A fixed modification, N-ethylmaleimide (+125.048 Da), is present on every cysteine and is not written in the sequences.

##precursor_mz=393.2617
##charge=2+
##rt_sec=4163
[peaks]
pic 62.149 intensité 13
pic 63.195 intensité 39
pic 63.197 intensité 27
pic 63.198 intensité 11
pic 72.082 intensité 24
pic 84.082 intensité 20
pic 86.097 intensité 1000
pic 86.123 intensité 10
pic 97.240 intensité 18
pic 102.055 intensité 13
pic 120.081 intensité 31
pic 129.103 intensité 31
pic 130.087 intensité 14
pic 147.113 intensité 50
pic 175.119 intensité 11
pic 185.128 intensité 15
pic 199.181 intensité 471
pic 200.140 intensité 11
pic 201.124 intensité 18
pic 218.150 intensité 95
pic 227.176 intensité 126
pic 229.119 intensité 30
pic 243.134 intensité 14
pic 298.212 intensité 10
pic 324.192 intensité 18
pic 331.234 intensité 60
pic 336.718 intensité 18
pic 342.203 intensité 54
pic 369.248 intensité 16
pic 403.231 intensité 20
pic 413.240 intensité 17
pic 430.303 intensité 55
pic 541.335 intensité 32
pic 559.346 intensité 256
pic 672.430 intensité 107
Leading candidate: LLEVLAK (confidence 99%)
Mods: none; Formula: C37H68N8O10; Monoisotopic mass: 784.5058 Da; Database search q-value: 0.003; Protein match: GTPase-GDP dissociation stimulator vimar (vimar, A1Z6S7); Precursor neutral mass: 784.509 Da
Matched peaks: 147.113 (y1); 218.150 (y2); 331.234 (y3); 430.303 (y4); 559.346 (y5); 672.430 (y6); 336.718 (y6++); 227.176 (b2); 129.103 (y1-H2O); 130.087 (y1-NH3); 200.140 (y2-H2O); 201.124 (y2-NH3); 541.335 (y5-H2O); 199.181 (a2); 185.128 (internal LA); 229.119 (internal EV); 243.134 (internal LE); 324.192 (internal LEV-H2O); 342.203 (internal LEV); 413.240 (internal EVLA); 72.082 (imm(V)); 84.082 (imm(K-NH3)); 86.097 (imm(L/I)); 102.055 (imm(E))

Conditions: The sample under study is from Drosophila melanogaster. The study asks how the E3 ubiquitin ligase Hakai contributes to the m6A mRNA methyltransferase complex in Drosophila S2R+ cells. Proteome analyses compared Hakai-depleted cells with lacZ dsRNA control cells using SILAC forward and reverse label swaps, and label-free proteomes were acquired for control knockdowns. Conditions of this sample: strain: S2R+; material: cells; silac mix: Hakai knockdown (heavy) vs lacZ control knockdown (light), forward. Proteolysis was carried out with trypsin. Fragment spectra were generated by HCD and measured on Q Exactive Plus.